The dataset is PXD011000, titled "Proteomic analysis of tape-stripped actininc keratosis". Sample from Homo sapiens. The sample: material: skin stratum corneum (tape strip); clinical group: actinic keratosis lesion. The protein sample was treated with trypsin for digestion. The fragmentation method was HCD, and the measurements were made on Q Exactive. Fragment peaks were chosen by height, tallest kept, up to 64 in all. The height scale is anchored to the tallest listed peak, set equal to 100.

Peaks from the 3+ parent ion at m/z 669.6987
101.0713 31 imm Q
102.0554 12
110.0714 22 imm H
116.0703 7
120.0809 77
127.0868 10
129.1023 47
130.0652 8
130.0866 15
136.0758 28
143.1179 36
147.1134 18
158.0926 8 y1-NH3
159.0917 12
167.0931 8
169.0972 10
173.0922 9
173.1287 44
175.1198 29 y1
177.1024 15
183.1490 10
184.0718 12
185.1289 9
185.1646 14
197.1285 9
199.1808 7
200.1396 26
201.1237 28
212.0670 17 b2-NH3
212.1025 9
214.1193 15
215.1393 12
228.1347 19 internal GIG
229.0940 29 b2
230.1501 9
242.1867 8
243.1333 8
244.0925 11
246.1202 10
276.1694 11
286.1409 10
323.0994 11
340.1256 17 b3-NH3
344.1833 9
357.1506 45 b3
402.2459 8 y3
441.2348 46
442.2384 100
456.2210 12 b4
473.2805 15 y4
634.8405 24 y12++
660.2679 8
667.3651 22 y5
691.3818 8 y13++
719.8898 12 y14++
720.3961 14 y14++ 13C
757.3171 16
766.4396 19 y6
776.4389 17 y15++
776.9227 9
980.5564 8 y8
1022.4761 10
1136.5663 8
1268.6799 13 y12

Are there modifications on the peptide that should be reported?
Yes. To report: carbamidomethylation on H15.

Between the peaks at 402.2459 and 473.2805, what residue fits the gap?
Delta = 71.0346; match: alanine (A) (residue mass 71.0371).

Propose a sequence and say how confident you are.
NNQVLGIGSGSTIVH(cam)AVQR, highly likely

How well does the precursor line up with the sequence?
The calculated m/z is 669.6959, so the error is +4.2 ppm.